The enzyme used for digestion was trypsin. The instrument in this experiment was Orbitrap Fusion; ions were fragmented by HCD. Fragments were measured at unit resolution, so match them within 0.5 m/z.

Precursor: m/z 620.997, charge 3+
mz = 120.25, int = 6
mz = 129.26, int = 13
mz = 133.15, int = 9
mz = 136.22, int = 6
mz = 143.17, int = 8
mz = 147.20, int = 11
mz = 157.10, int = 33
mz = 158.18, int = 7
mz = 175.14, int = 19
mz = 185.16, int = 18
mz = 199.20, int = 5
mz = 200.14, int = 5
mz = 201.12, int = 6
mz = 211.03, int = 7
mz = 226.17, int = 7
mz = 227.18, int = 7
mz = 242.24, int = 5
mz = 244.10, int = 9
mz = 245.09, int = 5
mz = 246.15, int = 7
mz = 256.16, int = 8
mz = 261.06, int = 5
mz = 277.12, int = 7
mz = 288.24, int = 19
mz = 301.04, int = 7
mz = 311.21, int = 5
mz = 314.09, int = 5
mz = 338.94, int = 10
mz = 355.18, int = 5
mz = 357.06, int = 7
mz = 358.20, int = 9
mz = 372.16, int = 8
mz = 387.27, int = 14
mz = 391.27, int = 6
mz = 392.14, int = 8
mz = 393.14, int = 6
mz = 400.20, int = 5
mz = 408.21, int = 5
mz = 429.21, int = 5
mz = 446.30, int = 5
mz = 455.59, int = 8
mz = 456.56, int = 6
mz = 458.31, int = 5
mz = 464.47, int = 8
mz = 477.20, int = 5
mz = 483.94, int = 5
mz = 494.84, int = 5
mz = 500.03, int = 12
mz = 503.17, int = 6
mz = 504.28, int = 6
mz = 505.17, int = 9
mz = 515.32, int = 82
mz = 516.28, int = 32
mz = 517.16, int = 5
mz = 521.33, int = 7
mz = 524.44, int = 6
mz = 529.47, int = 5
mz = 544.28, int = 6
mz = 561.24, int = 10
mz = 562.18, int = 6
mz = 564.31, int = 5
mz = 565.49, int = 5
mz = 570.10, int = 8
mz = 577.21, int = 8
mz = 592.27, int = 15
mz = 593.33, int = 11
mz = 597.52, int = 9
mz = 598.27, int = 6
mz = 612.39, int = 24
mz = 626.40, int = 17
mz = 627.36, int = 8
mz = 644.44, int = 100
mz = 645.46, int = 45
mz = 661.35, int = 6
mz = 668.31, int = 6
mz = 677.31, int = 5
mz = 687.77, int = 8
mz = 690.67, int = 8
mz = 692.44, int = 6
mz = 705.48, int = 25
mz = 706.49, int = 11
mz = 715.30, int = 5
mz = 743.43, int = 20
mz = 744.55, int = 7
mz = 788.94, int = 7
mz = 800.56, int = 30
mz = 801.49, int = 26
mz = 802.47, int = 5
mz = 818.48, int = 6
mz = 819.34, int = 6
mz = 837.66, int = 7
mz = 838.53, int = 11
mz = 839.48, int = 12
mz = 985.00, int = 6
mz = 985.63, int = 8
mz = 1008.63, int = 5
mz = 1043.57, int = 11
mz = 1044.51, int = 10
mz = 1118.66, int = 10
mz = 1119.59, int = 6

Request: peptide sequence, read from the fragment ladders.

In neutral form, the 3+ precursor at m/z 620.997 has a mass of 1859.969 Da.

y-ion series, C-terminus onward, starting at 19.018 (water plus a proton):
y1 175.14: +156.12 = R
y2 288.24: +113.10 = L/I
y3 387.27: +99.03 = V
y4 458.31: +71.04 = A
y5 515.32: +57.01 = G
y6 644.44: +129.12 = E
y7 743.43: +98.99 = V
y8 800.56: +57.13 = G
y10 1043.57: +243.01 = tentatively D + K/Q, or E + N, or G + W, or R + S, order unknown
Whole peptide (MH+) minus the last y ion: 817.41 = a gap of unknown composition

b ladder, starting at 1.007 for a proton, read from the N-terminus:
b2 185.16: +184.15 = tentatively A + L/I, or P + S, order unknown
b4 429.21: +244.05 = tentatively D + E, or F + P, or L/I + M, or M(+15.99) + P, order unknown
b5 592.27: +163.06 = Y
b6 705.48: +113.21 = L/I
b7 818.48: +113.00 = L/I
b(n) 1118.66: +300.18 = tentatively H + Y, or N + W, order unknown

These singly charged ions give only part of the sequence: [gap 184.15][gap 244.05]YLL[gap 243.01]GVEGAVLR. L = Leu or Ile.

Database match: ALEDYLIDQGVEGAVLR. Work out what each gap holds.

184.15: AL, 184.121 by calculation
244.05: ED, 244.070 by calculation
243.01: DQ, 243.086 by calculation
The whole peptide comes to 1859.963 Da, against 1859.969 measured.

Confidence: very high
Peak assignments: 175.14 -> y1; 288.24 -> y2; 387.27 -> y3; 458.31 -> y4; 515.32 -> y5; 644.44 -> y6; 743.43 -> y7; 800.56 -> y8; 1043.57 -> y10; 185.16 -> b2; 429.21 -> b4; 592.27 -> b5; 705.48 -> b6; 818.48 -> b7; 1118.66 -> b10; 157.10 -> a2 or y1-18; 626.40 -> y6-18 or y12-18^2; 516.28 -> y5 13C; 645.46 -> y6 13C; 706.49 -> b6 13C; 744.55 -> y7 13C; 1119.59 -> b10 13C